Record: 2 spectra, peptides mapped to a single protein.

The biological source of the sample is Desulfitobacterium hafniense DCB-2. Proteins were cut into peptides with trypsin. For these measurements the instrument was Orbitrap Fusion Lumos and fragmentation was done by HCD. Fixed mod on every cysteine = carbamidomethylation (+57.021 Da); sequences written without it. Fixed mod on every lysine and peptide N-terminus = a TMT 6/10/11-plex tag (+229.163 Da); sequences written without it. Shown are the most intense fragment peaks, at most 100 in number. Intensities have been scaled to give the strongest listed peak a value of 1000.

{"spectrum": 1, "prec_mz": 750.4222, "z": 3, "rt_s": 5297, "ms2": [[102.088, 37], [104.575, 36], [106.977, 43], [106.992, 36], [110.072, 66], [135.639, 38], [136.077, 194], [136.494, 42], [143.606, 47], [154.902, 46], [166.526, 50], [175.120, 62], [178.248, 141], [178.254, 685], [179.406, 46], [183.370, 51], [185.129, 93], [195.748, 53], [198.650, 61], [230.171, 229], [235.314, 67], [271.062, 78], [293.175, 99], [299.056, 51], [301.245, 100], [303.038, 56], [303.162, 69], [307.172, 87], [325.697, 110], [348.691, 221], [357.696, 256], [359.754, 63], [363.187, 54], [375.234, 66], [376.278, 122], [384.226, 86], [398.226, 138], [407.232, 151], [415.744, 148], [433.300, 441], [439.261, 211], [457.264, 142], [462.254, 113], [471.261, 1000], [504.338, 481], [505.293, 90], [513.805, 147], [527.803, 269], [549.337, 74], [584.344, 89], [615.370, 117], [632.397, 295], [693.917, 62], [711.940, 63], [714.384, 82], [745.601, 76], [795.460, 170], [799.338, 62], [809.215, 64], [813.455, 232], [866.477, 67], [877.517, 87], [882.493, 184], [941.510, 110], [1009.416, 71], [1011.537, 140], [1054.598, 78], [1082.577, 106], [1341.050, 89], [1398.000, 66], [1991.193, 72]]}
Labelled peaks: {"imm(H)": 110.072, "imm(Y)": 136.077, "internal LA": 185.129, "intact tag": 230.171, "a1": 301.245, "b3²⁺": 307.172, "b4-H2O²⁺": 348.691, "b4²⁺": 357.696, "y1": 376.278, "b5-H2O²⁺": 398.226, "b5²⁺": 407.232, "y2": 433.300, "b6-H2O²⁺": 462.254, "b6²⁺": 471.261, "y3": 504.338, "b7²⁺": 527.803, "b3-CH4SO": 549.337, "b8²⁺": 584.344, "y4-NH3": 615.370, "y4": 632.397, "b4": 714.384, "y5": 795.460, "b5": 813.455, "b6-CH4SO": 877.517, "y6": 882.493, "b6": 941.510, "y7": 1011.537, "b7": 1054.598, "y8": 1082.577}
Candidate sequences: {"VM[Oxidation]HTVQILAESYQAGK": 0.90, "VMH[Oxidation]TVQILAESYQAGK": 0.05}

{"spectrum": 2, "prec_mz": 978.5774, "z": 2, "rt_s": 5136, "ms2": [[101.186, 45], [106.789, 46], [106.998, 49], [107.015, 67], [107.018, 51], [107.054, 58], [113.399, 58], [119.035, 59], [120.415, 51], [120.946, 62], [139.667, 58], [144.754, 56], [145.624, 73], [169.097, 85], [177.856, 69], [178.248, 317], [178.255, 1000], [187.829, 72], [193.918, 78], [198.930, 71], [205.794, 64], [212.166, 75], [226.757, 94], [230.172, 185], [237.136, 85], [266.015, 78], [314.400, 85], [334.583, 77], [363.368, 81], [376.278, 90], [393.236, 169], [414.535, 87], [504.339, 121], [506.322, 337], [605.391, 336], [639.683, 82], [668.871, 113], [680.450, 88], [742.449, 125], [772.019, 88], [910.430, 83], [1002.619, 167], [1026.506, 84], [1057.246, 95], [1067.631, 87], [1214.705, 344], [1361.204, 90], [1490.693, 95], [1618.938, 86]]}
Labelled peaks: {"intact tag": 230.172, "y1": 376.278, "b1": 393.236, "y3": 504.339, "b2": 506.322, "b3": 605.391, "b4": 742.449, "y8": 1002.619, "y10": 1214.705}
Candidate sequences: {"YLVHPDLSGQIGAK": 0.99}

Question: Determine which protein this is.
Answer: Glycolate oxidase iron-sulfur subunit (Dhaf_4517, B8FWM0).

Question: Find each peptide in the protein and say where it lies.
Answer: YLVHPDLSGQIGAK (361-374), VMHTVQILAESYQAGK (411-426).

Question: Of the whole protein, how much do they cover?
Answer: The coverage comes to 30 of 434 residues, or 7%.